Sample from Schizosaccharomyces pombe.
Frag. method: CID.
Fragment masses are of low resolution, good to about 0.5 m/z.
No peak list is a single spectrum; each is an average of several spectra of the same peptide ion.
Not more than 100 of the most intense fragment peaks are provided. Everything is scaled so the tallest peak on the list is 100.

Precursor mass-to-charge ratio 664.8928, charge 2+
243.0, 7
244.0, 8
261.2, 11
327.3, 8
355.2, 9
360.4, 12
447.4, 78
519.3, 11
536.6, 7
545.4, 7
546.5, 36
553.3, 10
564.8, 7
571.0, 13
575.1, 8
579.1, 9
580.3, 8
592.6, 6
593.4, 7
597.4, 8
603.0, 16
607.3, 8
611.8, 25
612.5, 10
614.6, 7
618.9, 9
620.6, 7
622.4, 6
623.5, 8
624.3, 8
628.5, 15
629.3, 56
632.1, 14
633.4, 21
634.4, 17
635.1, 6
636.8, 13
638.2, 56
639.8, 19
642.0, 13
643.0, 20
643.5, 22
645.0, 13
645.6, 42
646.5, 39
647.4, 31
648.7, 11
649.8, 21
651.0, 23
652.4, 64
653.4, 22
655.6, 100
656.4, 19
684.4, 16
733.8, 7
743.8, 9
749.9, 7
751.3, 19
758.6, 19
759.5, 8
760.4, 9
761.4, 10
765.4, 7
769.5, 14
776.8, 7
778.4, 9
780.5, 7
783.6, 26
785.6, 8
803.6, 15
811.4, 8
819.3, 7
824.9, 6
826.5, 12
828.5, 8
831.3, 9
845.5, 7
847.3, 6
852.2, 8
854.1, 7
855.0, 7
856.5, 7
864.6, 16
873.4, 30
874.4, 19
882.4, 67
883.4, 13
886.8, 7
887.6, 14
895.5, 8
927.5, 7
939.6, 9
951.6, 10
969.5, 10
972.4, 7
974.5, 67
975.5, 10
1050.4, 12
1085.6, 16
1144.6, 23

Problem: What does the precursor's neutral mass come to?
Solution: In daltons, 1327.771, from (m/z − 1.00728) × 2.

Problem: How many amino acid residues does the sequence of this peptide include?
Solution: The peptide is 13 residues long.

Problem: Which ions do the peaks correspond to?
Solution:
261.2,y2
360.4,y3
447.4,y4
546.5,y5
645.6,y6
758.6,y7
887.6,y8
974.5,y9
1144.6,y11
629.3,y12 2+
355.2,b4
684.4,b7
783.6,b8
882.4,b9
969.5,b10
628.5,y6-NH3
864.6,b9-H2O
951.6,b10-H2O
327.3,a4
655.6,precursor-H2O 2+
759.5,y7 13C
883.4,b9 13C
975.5,y9 13C

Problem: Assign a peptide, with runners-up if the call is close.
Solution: ALGISEIVVSVNK, very high, 99%

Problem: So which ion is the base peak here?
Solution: It is precursor-H2O 2+ at m/z 655.6: the whole peptide after loss of water.

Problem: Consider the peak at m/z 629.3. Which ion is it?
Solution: That peak, m/z 629.3, is y12 2+: the last 12 residues (LGISEIVVSVNK), charge 2+.

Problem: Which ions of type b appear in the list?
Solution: b4, b7, b8, b9 and b10.

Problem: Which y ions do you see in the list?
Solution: y2, y3, y4, y5, y6, y7, y8, y9, y11 and y12.